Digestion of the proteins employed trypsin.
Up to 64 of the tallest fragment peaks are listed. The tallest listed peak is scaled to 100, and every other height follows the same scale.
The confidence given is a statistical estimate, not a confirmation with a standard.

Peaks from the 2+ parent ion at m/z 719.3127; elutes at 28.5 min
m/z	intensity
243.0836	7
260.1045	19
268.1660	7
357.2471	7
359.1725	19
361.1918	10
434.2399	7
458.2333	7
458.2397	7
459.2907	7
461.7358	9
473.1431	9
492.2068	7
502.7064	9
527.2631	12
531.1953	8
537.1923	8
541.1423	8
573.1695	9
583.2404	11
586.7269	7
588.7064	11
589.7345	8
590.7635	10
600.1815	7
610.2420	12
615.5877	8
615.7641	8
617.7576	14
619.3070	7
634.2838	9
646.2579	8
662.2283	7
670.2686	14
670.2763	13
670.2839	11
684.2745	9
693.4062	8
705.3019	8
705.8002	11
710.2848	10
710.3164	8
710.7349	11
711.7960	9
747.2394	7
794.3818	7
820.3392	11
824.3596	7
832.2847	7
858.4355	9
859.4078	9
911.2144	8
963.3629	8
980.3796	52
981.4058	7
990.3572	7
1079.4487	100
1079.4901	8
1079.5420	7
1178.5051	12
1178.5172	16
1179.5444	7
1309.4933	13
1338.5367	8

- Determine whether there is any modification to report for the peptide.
  Yes, the peptide has carbamidomethylation on C2, carbamidomethylation on C5 and phosphorylation on Y6.

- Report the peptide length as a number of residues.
  A total of 11 residues.

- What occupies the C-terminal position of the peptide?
  Lysine (K)

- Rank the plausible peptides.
  #1 VC[Carbamidomethyl]VVC[Carbamidomethyl]Y[Phospho]ETISK (prob. 0.99)

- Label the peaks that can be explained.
  820.3392 y6
980.3796 y7
1079.4487 y8
1178.5172 y9
1338.5367 y10
260.1045 b2
359.1725 b3
458.2397 b4
990.3572 b7
963.3629 y7-NH3
710.3164 precursor-H2O^2